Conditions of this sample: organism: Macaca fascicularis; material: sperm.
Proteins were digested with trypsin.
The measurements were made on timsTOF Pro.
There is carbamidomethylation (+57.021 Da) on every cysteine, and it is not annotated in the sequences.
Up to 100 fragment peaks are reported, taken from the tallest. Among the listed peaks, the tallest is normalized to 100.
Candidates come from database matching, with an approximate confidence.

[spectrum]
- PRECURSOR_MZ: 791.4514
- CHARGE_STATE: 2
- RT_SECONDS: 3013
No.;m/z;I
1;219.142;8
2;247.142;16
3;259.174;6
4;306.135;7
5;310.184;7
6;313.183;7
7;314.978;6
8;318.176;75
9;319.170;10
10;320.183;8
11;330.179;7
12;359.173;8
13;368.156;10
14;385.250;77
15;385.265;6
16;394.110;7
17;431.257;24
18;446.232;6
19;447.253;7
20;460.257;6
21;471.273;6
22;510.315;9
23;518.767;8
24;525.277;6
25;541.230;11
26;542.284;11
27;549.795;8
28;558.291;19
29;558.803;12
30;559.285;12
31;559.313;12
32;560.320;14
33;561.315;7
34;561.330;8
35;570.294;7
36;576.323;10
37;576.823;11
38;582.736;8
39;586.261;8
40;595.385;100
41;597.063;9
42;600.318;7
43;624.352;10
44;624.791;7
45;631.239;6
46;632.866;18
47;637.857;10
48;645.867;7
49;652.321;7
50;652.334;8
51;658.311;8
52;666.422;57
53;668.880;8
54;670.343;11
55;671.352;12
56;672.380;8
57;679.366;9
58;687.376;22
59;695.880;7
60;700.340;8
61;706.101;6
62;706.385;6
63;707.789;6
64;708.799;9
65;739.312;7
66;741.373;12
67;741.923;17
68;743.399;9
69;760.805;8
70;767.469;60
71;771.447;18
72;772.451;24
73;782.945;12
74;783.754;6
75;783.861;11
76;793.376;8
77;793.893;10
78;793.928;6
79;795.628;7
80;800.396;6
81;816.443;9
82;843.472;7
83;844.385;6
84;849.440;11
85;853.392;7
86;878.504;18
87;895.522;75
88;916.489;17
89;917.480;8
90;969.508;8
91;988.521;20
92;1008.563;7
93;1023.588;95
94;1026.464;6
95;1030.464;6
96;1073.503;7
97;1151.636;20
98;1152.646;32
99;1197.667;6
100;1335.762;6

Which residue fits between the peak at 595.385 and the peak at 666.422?
The spacing of 71.037 matches alanine (A), whose residue mass is 71.037.

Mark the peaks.
385.25: y3+ +PLR
595.39: y5+ +PL
666.42: y6+ +A
767.47: y7+ +T
895.52: y8+ +Q
1023.59: y9+ +Q
1151.64: y10+ +Q
576.32: y10++
632.87: y11++ +L
1335.76: y12+ +A
741.92: y13++ +F
247.14: b2+ +VF
318.18: b3+ +A
431.26: b4+ +L
559.31: b5+ +Q
687.38: b6+ +Q
916.49: b8+ +QT
1197.67: b11+ +APL
878.50: y8-NH3+
624.35: y11-NH3++
542.28: b5-NH3+
670.34: b6-NH3+
969.51: b9-H2O+
782.95: prec-NH3++
313.18: int. ALQ
576.82: y10++ 13C

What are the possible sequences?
{"VFALQQQTAPLPLR": 0.99}